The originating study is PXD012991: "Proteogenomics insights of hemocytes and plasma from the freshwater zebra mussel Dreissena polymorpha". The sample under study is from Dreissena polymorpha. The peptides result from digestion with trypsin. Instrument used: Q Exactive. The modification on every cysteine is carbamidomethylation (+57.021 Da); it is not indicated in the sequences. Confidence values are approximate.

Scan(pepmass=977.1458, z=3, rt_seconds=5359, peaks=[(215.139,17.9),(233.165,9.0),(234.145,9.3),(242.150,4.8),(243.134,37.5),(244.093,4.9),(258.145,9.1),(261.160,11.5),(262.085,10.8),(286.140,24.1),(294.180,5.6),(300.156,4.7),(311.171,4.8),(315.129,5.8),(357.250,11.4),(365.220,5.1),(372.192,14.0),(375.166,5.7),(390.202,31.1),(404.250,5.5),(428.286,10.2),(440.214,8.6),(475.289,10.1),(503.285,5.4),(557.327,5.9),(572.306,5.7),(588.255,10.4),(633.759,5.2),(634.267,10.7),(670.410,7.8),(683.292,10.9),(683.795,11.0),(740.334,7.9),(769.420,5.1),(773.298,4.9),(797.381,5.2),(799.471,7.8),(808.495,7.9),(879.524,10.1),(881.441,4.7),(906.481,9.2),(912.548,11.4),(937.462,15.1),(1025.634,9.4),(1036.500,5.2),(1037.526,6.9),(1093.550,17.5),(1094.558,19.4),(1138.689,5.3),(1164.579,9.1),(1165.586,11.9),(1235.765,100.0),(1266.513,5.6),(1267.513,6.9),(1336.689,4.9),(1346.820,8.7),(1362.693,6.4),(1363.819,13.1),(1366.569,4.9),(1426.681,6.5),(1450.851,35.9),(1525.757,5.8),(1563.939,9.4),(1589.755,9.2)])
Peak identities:
| m/z | ion |
|---|---|
| 294.180 | y2 +FK |
| 365.220 | y3 +A |
| 769.420 | y7 |
| 906.481 | y8 +H |
| 1426.681 | y12 |
| 1589.755 | y13 +Y |
| 286.140 | b3 +DGL |
| 1362.693 | y12-64 |
| 1525.757 | y13-64 |
| 258.145 | a3 |
Best candidate: DGLLQDAIDANTLYMM[Oxidation]EIHFGSLAFK (low); else DGLLQDAIDANTLYM[Oxidation]MEIHFGSLAFK (very low)
Localization is not certain.
Protein's organism: Dreissena polymorpha